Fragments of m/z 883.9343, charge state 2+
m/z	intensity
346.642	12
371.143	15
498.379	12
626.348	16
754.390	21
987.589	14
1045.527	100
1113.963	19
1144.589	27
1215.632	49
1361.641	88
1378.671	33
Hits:
  SETAYAVYQQHLSNR | 90%
PTMs: none
Elemental formula: C76H115N23O26
Share of listed intensity explained: 82%
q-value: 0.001
Fragment matches:
626.35: y5
754.39: y6
1045.53: y8
1144.59: y9
1215.63: y10
1378.67: y11
1361.64: y11-17

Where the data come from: The origin of the sample is Arabidopsis thaliana. The study asks how loss of ABC1 atypical kinases changes the protein composition of chloroplast plastoglobules and thylakoids in Arabidopsis. Wild type and null mutants abc1k1, abc1k3 and abc1k6 were grown on soil, and plastoglobule and thylakoid proteins were separated on two gels (biological replicates). Each lane was cut into gel slices and analysed by label-free LC-MS/MS. Recorded for this sample: strain: Col-0; time: 2.5 weeks growth; medium: soil, 16 hour photoperiod. Digestion: trypsin. Mass spectrometer used: Q Exactive.